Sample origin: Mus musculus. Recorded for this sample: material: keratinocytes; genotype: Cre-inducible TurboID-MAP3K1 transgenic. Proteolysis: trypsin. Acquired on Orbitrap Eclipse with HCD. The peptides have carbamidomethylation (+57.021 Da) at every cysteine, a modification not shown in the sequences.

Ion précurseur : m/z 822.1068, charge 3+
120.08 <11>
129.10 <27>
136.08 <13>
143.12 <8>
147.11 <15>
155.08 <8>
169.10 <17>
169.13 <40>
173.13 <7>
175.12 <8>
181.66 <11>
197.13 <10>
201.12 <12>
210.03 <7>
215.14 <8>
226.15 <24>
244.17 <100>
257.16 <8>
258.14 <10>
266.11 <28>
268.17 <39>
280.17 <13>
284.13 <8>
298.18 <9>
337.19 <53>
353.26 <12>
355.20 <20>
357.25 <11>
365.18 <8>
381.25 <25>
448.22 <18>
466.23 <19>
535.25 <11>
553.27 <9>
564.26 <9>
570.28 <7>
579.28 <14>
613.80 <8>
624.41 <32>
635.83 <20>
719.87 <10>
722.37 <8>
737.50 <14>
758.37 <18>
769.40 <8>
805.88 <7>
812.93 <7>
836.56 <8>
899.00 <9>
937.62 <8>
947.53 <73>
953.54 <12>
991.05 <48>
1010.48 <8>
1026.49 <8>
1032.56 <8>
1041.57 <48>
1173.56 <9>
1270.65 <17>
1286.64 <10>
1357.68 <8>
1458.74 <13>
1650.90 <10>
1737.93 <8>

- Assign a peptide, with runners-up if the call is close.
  {"EGPVTSPPFRDSEQTVIPAVIPK": 0.99}

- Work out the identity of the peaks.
  244.17	y2
947.53	y17^2
1041.57	y19^2
991.05	y18^2
169.13	internal PV-CO
268.17	internal PAV
624.41	y6
266.11	b3-H2O
129.10	y1-H2O
381.25	internal VIPA
226.15	y2-H2O
355.20	internal GPVT
466.23	b5-H2O
169.10	internal PA
147.11	y1
737.50	y7
280.17	internal PVT-H2O
201.12	internal VT
357.25	y3
120.08	imm(F)
197.13	internal PV
298.18	internal PVT
899.00	y16^2
553.27	b6-H2O
836.56	y8
155.08	internal GP
365.18	b4-H2O
937.62	y9
284.13	b3
173.13	internal VT-CO
805.88	b15-H2O^2

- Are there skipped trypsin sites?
  1 left uncut: after R10.

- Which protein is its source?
  Serine/threonine-protein kinase WNK1 (Wnk1, P83741), residues 1968 to 1990.

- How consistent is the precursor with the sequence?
  A theoretical m/z of 822.1076 puts the error at -1.0 ppm.